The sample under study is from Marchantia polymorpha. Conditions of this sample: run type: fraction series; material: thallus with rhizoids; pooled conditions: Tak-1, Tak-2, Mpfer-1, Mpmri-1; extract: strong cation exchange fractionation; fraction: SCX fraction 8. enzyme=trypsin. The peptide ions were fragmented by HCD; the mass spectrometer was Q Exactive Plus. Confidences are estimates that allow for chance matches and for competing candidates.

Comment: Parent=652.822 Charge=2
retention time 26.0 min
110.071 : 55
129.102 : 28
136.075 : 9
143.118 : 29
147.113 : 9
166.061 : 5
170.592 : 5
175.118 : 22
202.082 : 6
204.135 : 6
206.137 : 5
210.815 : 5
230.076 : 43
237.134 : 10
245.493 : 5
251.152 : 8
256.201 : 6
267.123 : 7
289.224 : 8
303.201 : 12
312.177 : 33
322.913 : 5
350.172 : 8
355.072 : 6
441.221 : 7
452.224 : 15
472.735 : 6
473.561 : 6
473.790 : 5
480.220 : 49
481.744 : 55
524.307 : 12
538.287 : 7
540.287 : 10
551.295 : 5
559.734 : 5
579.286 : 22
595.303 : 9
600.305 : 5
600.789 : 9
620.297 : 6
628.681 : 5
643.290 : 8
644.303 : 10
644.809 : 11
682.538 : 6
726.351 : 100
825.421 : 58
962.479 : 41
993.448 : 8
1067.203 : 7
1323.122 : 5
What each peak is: immonium H 110.071, y1 175.118, a2 202.082, b2 230.076, internal HV 237.134, internal IH 251.152, y2 312.177, y3 441.221, a4 452.224, y8-H2O++ 472.735, b4 480.220, y8++ 481.744, y9++ 538.287, y4 540.287, a5 551.295, b5 579.286, y10++ 595.303, precursor-NH3++ 644.303, precursor-NH3++ isotope 644.809, y6 726.351, y7 825.421, y8 962.479
Suggested sequence: DNIHVGEVEHR (prob. 0.99)
Matched intensity: 70%; Bonds covered: 9 of 10; Measured neutral mass: 1303.629 Da